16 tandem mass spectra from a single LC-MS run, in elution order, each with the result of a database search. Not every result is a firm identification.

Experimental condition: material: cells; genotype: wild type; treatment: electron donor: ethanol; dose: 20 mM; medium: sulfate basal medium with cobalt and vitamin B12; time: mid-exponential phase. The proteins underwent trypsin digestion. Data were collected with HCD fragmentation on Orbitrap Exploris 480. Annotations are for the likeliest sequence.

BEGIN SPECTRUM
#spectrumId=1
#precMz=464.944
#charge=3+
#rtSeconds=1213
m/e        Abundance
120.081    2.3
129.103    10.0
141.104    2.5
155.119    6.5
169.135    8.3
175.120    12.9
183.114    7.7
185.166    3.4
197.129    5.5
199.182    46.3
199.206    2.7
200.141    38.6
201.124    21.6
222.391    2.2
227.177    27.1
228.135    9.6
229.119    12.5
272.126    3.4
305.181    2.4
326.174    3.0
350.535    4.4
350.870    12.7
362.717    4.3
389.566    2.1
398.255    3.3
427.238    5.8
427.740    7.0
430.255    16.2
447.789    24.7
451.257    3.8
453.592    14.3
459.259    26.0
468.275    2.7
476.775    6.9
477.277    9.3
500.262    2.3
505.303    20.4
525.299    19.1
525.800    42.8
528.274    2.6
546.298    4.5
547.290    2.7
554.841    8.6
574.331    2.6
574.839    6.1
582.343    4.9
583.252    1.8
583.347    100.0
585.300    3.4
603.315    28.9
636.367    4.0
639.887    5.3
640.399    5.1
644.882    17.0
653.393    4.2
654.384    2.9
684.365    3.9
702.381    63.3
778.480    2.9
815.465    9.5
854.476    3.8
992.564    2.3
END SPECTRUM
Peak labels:
- 175.12: y1
- 200.14: a2
- 228.14: b2
- 272.13: internal GVD
- 398.26: y6^2
- 447.79: y7^2
- 451.26: y3-17
- 505.30: y8^2
- 554.84: y9^2
- 574.84: y10-17^2
- 583.35: y10^2
- 639.89: y11^2
- 778.48: y6-17
- 992.56: y8-17
Possible sequences:
1. NLGVDVTLIHRR [near certain]
Intensity explained: 32%
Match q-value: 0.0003
Protein: Thioredoxin reductase (C3Y92_14245, A0A4P6HQA0)

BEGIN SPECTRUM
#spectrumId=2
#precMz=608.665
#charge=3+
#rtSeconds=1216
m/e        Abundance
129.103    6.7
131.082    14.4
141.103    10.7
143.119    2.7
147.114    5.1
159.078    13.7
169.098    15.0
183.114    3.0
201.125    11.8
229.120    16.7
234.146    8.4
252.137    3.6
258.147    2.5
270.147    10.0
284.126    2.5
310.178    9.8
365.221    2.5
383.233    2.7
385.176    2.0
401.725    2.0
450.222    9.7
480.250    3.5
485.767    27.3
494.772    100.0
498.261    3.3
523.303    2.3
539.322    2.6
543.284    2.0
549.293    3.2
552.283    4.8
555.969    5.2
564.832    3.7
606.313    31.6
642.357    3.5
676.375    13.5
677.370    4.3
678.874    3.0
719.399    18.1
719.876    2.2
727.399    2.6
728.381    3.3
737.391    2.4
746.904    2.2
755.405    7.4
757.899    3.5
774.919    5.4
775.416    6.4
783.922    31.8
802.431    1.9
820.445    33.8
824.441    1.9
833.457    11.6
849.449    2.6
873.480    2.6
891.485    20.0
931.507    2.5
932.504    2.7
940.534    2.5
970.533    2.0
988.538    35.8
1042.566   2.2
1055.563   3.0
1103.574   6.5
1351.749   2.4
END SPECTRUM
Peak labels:
- 129.10: y1-18
- 131.08: a2
- 147.11: y1
- 159.08: b2
- 252.14: internal TPA-18
- 258.15: b3
- 270.15: internal TPA
- 310.18: y2
- 552.28: b7-18
- 555.97: y15^3
- 676.38: y11^2
- 728.38: y5
- 746.90: y13-17^2
- 755.41: y13^2
- 757.90: b15^2
- 774.92: y14-18^2
- 775.42: y14-17^2
- 783.92: y14^2
- 833.46: y15^2
- 940.53: y7
- 1055.56: y8
- 1351.75: y11
Possible sequences:
1. SAVGGTPAKDLVFRDYK [near certain]
Intensity explained: 29%
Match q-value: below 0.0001
Protein: inorganic diphosphatase (C3Y92_11915, A0A4P6HRG7)
Probable co-eluting peptide: IDPATLGVSESK, 2+, precursor 608.83. Ions: b2 229.12, y2 234.15, y4 450.22, b5 498.26, y5 549.29, y6 606.31, y7 719.40, y8 820.45, y9 891.49, y10 988.54

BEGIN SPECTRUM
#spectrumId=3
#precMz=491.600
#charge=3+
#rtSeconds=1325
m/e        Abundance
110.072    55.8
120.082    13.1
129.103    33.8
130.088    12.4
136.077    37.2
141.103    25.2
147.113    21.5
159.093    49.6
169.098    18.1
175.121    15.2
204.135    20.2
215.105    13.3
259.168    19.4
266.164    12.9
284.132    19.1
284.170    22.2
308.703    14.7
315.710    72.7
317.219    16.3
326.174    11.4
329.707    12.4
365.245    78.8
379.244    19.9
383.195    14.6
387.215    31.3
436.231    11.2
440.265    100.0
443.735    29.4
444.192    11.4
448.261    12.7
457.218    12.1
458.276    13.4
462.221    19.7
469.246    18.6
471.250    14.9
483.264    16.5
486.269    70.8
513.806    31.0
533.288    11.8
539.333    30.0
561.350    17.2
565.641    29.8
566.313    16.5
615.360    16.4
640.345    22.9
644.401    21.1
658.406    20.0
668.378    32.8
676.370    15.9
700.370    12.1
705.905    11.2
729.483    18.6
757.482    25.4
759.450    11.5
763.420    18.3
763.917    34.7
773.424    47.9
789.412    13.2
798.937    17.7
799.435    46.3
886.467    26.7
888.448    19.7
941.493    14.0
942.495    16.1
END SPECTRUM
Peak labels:
- 129.10: y1-18
- 130.09: y1-17
- 147.11: y1
- 204.14: y2
- 284.17: b6-18^2
- 317.22: y3
- 326.17: internal PDL
- 387.22: y7^2
- 448.26: y4
- 458.28: a5
- 469.25: b5-17
- 486.27: b5
- 561.35: y5
- 676.37: y6
- 700.37: b7
- 773.42: y7
- 888.45: y8
Possible sequences:
1. SKGNVVDPDLMIGK [near certain]
Intensity explained: 25%
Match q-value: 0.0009
Protein: Leucine--tRNA ligase (leuS, A0A4P6HP58)
Probable co-eluting peptide: AGWEVPAPR, 2+, precursor 491.76. Ions: y1 175.12, y4 440.27, b4 444.19, y5 539.33, y6 668.38

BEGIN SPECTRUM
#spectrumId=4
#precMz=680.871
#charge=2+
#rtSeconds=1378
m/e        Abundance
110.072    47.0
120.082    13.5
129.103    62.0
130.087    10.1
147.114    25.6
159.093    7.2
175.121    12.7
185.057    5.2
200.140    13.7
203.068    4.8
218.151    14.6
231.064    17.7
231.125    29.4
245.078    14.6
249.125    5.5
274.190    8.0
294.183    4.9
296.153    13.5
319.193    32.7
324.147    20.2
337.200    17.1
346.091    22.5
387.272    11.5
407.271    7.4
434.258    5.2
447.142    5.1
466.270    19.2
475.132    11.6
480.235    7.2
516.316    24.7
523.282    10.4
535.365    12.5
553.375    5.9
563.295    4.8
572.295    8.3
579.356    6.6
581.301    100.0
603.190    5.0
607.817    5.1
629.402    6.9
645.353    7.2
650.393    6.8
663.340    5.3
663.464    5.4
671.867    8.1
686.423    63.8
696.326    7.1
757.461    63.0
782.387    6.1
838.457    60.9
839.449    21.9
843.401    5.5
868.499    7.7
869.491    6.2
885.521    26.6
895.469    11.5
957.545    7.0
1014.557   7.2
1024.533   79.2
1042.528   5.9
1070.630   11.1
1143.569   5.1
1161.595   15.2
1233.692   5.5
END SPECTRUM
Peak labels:
- 110.07: imm H
- 120.08: imm F
- 129.10: y1-18
- 130.09: y1-17
- 147.11: y1
- 159.09: imm W
- 200.14: b2
- 218.15: y2
- 249.13: internal FT
- 296.15: internal HW-28
- 319.19: b3-18
- 324.15: internal HW
- 337.20: b3
- 466.27: y4
- 523.28: b4
- 563.30: b10-18^2
- 572.30: b10^2
- 579.36: y5
- 581.30: y10^2
- 607.82: b11^2
- 645.35: y11^2
- 650.39: y6
- 671.87: prec-18^2
- 782.39: b7
- 838.46: y8
- 895.47: b8
- 1024.53: y9
- 1042.53: b9
- 1143.57: b10
- 1161.60: y10
Possible sequences:
1. AKHWGMAIFTAK [near certain]
Intensity explained: 58%
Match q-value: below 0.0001
Protein: 4Fe-4S ferredoxin (C3Y92_18550, A0A4P6HSM4)

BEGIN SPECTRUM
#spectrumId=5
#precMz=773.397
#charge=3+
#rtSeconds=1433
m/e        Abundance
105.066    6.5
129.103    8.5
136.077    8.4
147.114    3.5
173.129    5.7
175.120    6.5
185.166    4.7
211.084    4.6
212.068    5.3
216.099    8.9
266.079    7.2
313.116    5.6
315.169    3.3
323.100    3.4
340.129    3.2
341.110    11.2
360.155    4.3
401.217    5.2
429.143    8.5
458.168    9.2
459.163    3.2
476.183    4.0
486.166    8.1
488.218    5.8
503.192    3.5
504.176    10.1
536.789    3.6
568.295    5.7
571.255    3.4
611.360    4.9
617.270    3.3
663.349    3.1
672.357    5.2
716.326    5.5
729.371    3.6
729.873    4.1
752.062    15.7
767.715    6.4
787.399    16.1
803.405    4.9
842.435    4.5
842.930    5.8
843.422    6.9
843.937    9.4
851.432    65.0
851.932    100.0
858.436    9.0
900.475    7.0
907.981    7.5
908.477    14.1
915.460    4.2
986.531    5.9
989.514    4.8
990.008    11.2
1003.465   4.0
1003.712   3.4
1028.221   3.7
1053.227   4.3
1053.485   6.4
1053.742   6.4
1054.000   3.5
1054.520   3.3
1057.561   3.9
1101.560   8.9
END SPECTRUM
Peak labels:
- 129.10: y1-18
- 136.08: imm Y
- 147.11: y1
- 536.79: y10^2
- 752.06: prec-64^3
- 767.72: prec-17^3
- 843.94: y16^2
- 900.48: y17^2
- 1057.56: y20^2
Possible sequences:
1. GM(ox)ADKLSGELLDAYHNRGGAVK [toss-up]

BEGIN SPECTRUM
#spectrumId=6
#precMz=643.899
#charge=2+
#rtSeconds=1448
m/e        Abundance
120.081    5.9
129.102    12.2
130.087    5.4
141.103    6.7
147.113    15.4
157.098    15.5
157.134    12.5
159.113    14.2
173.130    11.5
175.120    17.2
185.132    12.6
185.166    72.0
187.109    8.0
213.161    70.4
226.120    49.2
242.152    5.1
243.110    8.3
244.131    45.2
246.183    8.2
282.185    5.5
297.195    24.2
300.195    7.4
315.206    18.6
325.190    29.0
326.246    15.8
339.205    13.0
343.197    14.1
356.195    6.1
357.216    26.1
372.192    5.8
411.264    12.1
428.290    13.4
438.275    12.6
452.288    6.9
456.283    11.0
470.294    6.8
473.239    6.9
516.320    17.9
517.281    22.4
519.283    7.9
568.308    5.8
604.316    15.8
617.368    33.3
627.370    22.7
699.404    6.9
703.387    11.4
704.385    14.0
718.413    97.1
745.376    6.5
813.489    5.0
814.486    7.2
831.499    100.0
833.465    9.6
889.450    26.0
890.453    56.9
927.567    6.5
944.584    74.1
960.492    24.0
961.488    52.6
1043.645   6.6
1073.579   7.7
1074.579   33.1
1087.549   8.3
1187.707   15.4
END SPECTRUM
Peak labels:
- 129.10: a2
- 130.09: y1-17
- 147.11: y1
- 157.10: b2
- 159.11: internal SV-28
- 187.11: internal SV
- 226.12: b3-18
- 244.13: b3
- 246.18: y2
- 282.19: internal SVL-18
- 300.20: internal SVL
- 315.21: a4
- 325.19: b4-18
- 343.20: b4
- 357.22: internal GSVL
- 372.19: internal TGNV
- 428.29: a5
- 438.28: b5-18
- 456.28: b5
- 516.32: y5
- 617.37: y6
- 718.41: y7
- 813.49: y8-18
- 831.50: y8
- 944.58: y9
- 1043.65: y10
- 1187.71: y12
Possible sequences:
1. VGSVLLTTGNVVK [very likely]
Intensity explained: 50%
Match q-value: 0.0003
Protein: Efflux RND transporter periplasmic adaptor subunit (C3Y92_04845, A0A4P6HIG8)
Probable co-eluting peptide: LVIAGEVSPMAAK, 2+, precursor 643.37. Ions: b2 213.16, b3 326.25, y5 517.28, y6 604.32, y7 703.39, y9 889.45, y10 960.49, y11 1073.58

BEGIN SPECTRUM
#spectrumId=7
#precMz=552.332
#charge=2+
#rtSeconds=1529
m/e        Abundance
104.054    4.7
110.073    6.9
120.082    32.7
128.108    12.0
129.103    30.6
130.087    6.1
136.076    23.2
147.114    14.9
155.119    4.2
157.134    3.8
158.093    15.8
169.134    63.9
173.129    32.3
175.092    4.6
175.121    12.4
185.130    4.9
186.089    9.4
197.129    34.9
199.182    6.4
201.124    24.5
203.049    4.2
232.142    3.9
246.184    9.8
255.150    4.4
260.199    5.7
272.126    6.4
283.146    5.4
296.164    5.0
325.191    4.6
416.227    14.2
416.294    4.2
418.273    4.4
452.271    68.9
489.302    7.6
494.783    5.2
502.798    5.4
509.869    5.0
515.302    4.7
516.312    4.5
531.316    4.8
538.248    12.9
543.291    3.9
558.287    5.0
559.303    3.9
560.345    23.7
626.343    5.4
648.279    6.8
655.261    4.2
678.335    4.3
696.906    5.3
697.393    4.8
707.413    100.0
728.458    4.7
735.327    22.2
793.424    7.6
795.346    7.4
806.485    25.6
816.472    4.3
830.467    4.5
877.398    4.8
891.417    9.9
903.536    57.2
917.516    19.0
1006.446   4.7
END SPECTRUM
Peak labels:
- 120.08: imm F
- 129.10: y1-18
- 130.09: y1-17
- 147.11: y1
- 157.13: internal AL-28
- 169.13: internal PV-28
- 173.13: a2
- 185.13: internal AL
- 197.13: internal PV
- 201.12: b2
- 260.20: y2
- 418.27: y4
- 452.27: y9^2
- 489.30: y5
- 502.80: y10^2
- 560.35: y6
- 707.41: y7
- 806.49: y8
- 903.54: y9
Possible sequences:
1. VTPVFAASALK [near certain]
Intensity explained: 62%
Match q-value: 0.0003
Protein: Elongation factor G (fusA, A0A4P6HLY1)
Probable co-eluting peptide: VDGVGWMEGR, 2+, precursor 553.26. Ions: y1 175.12, y2 232.14, b3 272.13, y6 735.33, y8 891.42, y9 1006.45

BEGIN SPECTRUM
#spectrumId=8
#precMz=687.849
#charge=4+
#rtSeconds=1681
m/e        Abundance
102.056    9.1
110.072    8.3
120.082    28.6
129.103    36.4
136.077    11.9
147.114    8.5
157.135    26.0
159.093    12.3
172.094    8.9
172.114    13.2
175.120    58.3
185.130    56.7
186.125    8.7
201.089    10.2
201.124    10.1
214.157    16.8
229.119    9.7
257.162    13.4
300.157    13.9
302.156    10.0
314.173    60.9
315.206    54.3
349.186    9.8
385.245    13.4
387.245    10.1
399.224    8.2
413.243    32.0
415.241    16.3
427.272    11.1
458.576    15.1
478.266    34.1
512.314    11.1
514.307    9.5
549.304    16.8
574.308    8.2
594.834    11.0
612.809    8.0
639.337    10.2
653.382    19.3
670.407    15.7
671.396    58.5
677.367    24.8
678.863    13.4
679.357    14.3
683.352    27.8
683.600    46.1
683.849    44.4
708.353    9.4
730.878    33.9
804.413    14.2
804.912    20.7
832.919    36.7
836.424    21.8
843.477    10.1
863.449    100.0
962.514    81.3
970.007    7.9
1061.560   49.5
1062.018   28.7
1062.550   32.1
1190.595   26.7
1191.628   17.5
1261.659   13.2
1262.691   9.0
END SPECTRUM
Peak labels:
- 102.06: imm E
- 120.08: imm F
- 159.09: imm W
- 175.12: y1
- 214.16: a2
- 314.17: b6^2
- 349.19: y3
- 458.58: y12^3
- 574.31: y10^2
- 683.35: prec-18^4
- 683.60: prec-17^4
- 683.85: prec-17^4 13C
- 730.88: y13^2
- 804.41: y14^2
- 804.91: y14^2 13C
- 832.92: y15^2
- 836.42: y23^3
Possible sequences:
1. QLAEGKPSSWGFSPETDIVRVDSSR [very likely]
Intensity explained: 31%
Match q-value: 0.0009
Protein: CobQ/CobB/MinD/ParA nucleotide binding domain-containing protein (C3Y92_20610, A0A4P6HQS3)
Probable co-eluting peptide: LAEVVWQAYPAK, 2+, precursor 687.88. Ions: y1 147.11, b2 185.13, y3 315.21, b4 413.24, y4 478.27, b5 512.31, y5 549.30, y6 677.37, y7 863.45, y8 962.51, y11 1261.66

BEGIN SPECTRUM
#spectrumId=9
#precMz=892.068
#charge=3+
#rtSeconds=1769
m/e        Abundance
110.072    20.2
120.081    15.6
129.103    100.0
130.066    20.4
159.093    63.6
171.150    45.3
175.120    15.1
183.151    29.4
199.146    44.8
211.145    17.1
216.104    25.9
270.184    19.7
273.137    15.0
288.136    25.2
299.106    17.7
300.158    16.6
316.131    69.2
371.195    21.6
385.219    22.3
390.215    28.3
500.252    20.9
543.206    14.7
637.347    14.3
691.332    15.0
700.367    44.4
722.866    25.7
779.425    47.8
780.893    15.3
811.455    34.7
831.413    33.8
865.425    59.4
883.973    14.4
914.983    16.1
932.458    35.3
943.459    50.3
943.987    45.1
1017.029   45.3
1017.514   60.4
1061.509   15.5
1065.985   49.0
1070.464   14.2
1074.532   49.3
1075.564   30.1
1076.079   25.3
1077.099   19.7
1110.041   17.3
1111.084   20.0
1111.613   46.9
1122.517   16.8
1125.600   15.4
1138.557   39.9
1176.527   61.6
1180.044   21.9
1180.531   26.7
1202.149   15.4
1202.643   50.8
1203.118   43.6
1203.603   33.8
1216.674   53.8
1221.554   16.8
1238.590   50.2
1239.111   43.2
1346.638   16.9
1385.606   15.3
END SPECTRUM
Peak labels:
- 110.07: imm H
- 129.10: y1-18
- 159.09: imm W
- 288.14: a2
- 316.13: b2
- 385.22: y3
- 500.25: y4
- 700.37: y6
- 831.41: y7
- 932.46: y8
- 1061.51: y9
- 1065.99: y19^2
- 1176.53: y10
- 1180.04: y21^2
- 1346.64: y12
- 1385.61: b12
Possible sequences:
1. WEIDPSHAYNDGIDETMSIDHTK [very likely]
Intensity explained: 30%
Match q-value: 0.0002
Protein: NAD-dependent epimerase (C3Y92_03590, A0A4P6HGZ1)

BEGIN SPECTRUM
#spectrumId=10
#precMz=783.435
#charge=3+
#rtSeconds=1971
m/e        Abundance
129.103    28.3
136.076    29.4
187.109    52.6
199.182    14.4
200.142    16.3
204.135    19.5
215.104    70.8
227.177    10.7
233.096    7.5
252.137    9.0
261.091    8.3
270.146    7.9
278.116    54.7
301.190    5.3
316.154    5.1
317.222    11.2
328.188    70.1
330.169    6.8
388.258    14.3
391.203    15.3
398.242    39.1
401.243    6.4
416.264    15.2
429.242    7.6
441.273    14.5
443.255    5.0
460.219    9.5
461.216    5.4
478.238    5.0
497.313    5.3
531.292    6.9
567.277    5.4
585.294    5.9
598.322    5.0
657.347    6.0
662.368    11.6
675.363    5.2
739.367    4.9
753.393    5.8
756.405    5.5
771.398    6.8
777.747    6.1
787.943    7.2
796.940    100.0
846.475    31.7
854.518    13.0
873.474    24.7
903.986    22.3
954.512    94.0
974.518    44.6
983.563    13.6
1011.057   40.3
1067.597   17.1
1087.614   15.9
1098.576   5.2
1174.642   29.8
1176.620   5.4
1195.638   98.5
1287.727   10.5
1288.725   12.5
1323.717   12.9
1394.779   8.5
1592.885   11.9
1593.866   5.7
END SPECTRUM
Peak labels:
- 187.11: a2
- 199.18: internal LI-28
- 200.14: internal AK
- 215.10: b2
- 227.18: internal LI
- 252.14: internal PTA-18
- 270.15: internal PTA
- 301.19: internal TAK
- 316.15: internal TDV
- 328.19: b3
- 330.17: internal ITD
- 398.24: internal PTAK
- 416.26: y4
- 441.27: b4
- 443.26: internal LITD
- 531.29: y5
- 598.32: y11^2
- 657.35: b6
- 662.37: y12^2
- 777.75: prec-17^3
- 787.94: y15-18^2
- 796.94: y15^2
- 846.48: y16^2
- 854.52: y8
- 903.99: y17^2
- 954.51: b9
- 983.56: y9
- 1011.06: y19^2
- 1067.60: y20^2
- 1098.58: y10
- 1195.64: y11
- 1323.72: y12
- 1394.78: y13
- 1592.89: y15
Possible sequences:
1. DVLITDVPTAKPDEPLLDVAAR [near certain]
Intensity explained: 67%
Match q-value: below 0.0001
Protein: CBS domain-containing protein (C3Y92_07730, A0A4P6HIX3)
Probable co-eluting peptide: YNLSLTGDDVVALGK, 2+, precursor 782.92. Ions: y2 204.14, b2 278.12, y3 317.22, y4 388.26, b3 391.20, y9 873.47, y10 974.52, y12 1174.64, y13 1287.73

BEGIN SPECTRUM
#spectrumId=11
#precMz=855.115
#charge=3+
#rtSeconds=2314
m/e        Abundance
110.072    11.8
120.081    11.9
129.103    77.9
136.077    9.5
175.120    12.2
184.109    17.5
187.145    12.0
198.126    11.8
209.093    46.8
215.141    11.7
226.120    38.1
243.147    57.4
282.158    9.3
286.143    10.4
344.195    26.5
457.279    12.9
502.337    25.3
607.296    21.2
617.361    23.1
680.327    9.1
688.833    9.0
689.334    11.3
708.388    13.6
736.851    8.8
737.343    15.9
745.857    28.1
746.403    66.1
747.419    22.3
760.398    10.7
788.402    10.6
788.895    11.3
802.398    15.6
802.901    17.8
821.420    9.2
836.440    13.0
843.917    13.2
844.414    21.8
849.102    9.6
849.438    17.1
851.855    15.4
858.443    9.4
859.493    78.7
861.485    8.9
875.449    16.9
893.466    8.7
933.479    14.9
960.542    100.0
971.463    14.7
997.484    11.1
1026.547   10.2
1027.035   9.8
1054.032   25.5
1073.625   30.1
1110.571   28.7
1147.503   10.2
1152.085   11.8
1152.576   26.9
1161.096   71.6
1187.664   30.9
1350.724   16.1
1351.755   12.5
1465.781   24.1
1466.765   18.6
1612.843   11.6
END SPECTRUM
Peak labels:
- 110.07: imm H
- 120.08: imm F
- 136.08: imm Y
- 175.12: y1
- 187.15: internal TI-28
- 215.14: internal TI
- 226.12: b2-17
- 243.15: b2
- 344.20: b3
- 457.28: b4
- 502.34: y4
- 607.30: b10^2
- 617.36: y5
- 680.33: b11-17^2
- 688.83: b11^2
- 689.33: b11^2 13C
- 736.85: b12-18^2
- 737.34: b12-17^2
- 745.86: b12^2
- 746.40: y6
- 802.40: b13^2
- 802.90: b13^2 13C
- 843.92: b14-18^2
- 844.41: b14-17^2
- 849.10: prec-18^3
- 849.44: prec-17^3
- 859.49: y7
- 875.45: y14^2
- 933.48: b8-18
- 960.54: y8
- 997.48: y16^2
- 1054.03: y17^2
- 1073.63: y9
- 1110.57: y18^2
- 1152.09: y19-18^2
- 1152.58: y19-17^2
- 1161.10: y19^2
- 1187.66: y10
- 1350.72: y11
- 1465.78: y12
- 1612.84: y13
Possible sequences:
1. NKTIIEDHFDYNLTLEDLLTR [near certain]
Intensity explained: 73%
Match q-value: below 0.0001
Protein: UTP--glucose-1-phosphate uridylyltransferase (galU, A0A4P6HL27)

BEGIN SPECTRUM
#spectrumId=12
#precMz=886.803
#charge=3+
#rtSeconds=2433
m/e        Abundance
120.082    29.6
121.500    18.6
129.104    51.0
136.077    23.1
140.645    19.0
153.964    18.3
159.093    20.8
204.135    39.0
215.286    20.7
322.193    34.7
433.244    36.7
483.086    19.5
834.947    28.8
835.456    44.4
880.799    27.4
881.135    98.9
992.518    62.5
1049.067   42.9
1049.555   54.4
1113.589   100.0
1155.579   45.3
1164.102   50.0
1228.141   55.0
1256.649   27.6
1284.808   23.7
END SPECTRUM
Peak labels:
- 129.10: y1-18
- 159.09: imm W
- 204.14: y2
- 433.24: y4
- 834.95: b15^2
- 835.46: b15^2 13C
- 880.80: prec-18^3
- 881.14: prec-17^3
- 992.52: b17^2
- 1049.07: b18^2
- 1113.59: b19^2
- 1155.58: b20-17^2
- 1164.10: b20^2
- 1228.14: b21^2
- 1256.65: b22^2
Possible sequences:
1. SLDRDLLALSLDRAEWELETQGK [very likely]
Intensity explained: 74%
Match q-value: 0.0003
Protein: Uncharacterized protein (C3Y92_20510, A0A4P6HS03)

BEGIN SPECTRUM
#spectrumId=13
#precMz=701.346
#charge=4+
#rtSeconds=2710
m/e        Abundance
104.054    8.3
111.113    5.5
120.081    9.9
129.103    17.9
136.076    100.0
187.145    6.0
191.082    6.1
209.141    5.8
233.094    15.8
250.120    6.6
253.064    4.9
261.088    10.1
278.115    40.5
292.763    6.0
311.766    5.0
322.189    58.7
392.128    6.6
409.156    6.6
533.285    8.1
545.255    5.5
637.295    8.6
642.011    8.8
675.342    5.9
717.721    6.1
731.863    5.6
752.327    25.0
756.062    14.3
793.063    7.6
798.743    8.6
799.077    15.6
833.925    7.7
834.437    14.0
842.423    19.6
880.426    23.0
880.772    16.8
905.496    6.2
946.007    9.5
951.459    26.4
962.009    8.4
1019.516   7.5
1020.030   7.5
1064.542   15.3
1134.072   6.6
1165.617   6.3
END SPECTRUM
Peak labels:
- 104.05: imm M
- 120.08: imm F
- 136.08: imm Y
- 250.12: a2
- 261.09: b2-17
- 278.12: b2
- 322.19: y2
- 392.13: b3-17
- 409.16: b3
- 637.30: y5
- 717.72: y20^3
- 752.33: y6
- 756.06: y21^3
- 798.74: y22^3
- 799.08: y22^3 13C
- 833.93: y15^2
- 842.42: y23^3
- 880.43: y7
- 951.46: y8
- 962.01: y18^2
- 1019.52: y19^2
- 1064.54: y9
Possible sequences:
1. YNMQDLDGAKAAFEAILAKDAEDFR [near certain]
Intensity explained: 70%
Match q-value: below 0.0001
Protein: Uncharacterized protein (C3Y92_10805, A0A4P6HM43)

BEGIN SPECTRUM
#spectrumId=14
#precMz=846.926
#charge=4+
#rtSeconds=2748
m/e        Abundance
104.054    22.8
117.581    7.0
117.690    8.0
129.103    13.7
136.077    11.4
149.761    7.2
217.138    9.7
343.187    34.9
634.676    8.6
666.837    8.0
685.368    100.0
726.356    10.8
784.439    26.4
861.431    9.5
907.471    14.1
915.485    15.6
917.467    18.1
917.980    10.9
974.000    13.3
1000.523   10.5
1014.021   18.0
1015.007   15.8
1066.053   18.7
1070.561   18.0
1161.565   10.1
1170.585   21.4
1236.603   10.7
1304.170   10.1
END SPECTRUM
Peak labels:
- 104.05: imm M
- 136.08: imm Y
- 343.19: y6^2
- 666.84: b11^2
- 685.37: y6
- 784.44: y7
- 861.43: b7
- 915.49: y8
- 917.47: b16^2
- 974.00: b17^2
- 1161.57: b20-17^2
Possible sequences:
1. QANYVREKLDDAVAM(ox)IIYDNMMVPGINER [very likely]
Intensity explained: 56%
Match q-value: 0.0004
Protein: Heterodisulfide reductase subunit A (C3Y92_17695, A0A4P6HU23)

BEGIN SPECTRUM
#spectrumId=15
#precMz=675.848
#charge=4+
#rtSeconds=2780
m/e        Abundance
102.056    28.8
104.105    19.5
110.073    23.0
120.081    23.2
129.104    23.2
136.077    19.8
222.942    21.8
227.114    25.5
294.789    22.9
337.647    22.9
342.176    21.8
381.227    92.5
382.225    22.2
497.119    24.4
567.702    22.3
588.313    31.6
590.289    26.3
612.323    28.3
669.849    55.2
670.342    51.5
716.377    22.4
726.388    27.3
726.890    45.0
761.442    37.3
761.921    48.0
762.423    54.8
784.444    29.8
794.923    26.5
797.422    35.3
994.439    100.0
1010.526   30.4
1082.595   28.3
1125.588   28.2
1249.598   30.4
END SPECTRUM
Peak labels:
- 102.06: imm E
- 120.08: imm F
- 136.08: imm Y
- 381.23: y6^2
- 588.31: y10^2
- 669.85: y11^2
- 726.39: y12^2
- 726.89: y12^2 13C
- 761.44: y6
- 797.42: y14^2
- 994.44: b8
- 1249.60: b11
Possible sequences:
1. DYRPDFAELAALYDAIDPAVYRR [very likely]
Intensity explained: 46%
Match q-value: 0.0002
Protein: Uncharacterized protein (C3Y92_10050, A0A4P6I1A3)

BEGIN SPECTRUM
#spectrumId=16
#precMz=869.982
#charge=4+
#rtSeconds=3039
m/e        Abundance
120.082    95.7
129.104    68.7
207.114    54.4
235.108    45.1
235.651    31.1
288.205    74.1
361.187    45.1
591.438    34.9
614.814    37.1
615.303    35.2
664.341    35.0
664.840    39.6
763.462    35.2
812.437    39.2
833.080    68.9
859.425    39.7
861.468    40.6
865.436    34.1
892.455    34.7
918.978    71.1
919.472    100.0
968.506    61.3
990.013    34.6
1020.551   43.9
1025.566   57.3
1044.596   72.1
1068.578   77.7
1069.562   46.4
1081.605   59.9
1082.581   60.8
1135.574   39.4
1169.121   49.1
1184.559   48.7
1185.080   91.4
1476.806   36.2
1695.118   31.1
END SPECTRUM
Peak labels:
- 120.08: imm F
- 207.11: a2
- 235.11: b2
- 288.21: y2
- 861.47: y15^2
- 892.46: y8
- 918.98: y16^2
- 919.47: y16^2 13C
- 968.51: y17^2
- 1020.55: y9
- 1025.57: b29^3
- 1044.60: b10
- 1068.58: y19^2
- 1081.61: y30^3
- 1135.57: y10
Possible sequences:
1. FSGLSVRVPTPTVSLVDFVVQLDKATTTDDLR [very likely]
Intensity explained: 50%
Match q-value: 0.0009
Protein: Glyceraldehyde-3-phosphate dehydrogenase (gap, A0A4P6HN12)